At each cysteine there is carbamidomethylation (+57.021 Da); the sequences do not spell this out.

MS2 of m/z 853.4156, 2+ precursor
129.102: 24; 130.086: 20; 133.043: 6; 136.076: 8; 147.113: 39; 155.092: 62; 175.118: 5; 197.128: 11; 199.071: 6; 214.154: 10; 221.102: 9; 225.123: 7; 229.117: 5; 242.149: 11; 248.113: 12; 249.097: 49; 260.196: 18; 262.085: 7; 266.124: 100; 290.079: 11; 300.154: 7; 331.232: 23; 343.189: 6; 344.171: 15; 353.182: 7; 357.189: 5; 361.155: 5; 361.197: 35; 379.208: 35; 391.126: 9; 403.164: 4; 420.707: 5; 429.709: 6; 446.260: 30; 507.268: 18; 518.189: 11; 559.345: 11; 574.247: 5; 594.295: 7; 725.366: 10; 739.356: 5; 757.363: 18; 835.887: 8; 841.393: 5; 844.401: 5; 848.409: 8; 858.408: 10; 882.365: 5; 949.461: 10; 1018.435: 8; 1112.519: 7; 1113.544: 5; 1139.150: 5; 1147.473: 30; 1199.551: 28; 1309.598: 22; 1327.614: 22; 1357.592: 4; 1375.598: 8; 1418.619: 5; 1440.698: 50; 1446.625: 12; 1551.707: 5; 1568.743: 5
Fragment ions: 266.124 [b2] | 1440.698 [y12] | 249.097 [b2-NH3] | 147.113 [y1] | 361.197 [b3-H2O] | 379.208 [b3] | 446.260 [y4] | 1147.473 [b9] | 1199.551 [y10] | 129.102 [y1-H2O] | 331.232 [y3] | 1327.614 [y11] | 1309.598 [y11-H2O] | 130.086 [y1-NH3] | 507.268 [b4] | 260.196 [y2] | 757.363 [b6] | 248.113 [b2-H2O] | 1446.625 [b12] | 518.189 [internal CEID] | 559.345 [y5] | 242.149 [internal QI] | 290.079 [internal CE] | 214.154 [internal QI-CO] | 858.408 [b7] | 949.461 [y8] | 391.126 [internal TCE] | 848.409 [y7] | 1018.435 [b8] | 136.076 [imm Y] | 1375.598 [b11] | 594.295 [b5] | 262.085 [internal TC] | 1112.519 [y9] | 300.154 [internal IDA] | 133.043 [imm C(cam)] | 429.709 [b7²⁺] | 229.117 [internal ID] | 844.401 [p-H2O²⁺] | 420.707 [b7-H2O²⁺] | 739.356 [b6-H2O] | 1551.707 [y13-NH3] | 574.247 [b9²⁺] | 841.393 [b7-NH3] | 1568.743 [y13] | 403.164 [internal CEI] | 1357.592 [b11-H2O]
Hits: {"HQIQSYTCEIDALK": "very strong"}
Modified residues: only the fixed ones
Molecular formula: C73H116N20O25S
Monoisotopic mass: 1704.8141 Da
Precursor error: +1.5 ppm
Share of listed intensity explained: 82%
Bond coverage: 13 of 13
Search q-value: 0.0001
Species: Rattus norvegicus
Neutral mass: 1704.817 Da

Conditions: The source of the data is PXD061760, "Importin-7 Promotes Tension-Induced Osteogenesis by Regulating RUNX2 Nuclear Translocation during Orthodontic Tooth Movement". In terms of species, the sample is from Rattus norvegicus. Sample details: material: bone marrow mesenchymal stem cells (lysate); pull-down: anti-IPO7 antibody; extract: immunoprecipitate. The proteins underwent trypsin digestion. The mass spectrometer used for acquisition was Q Exactive. Where isotope peaks gave a fragment's charge, it was converted to its singly charged m/z.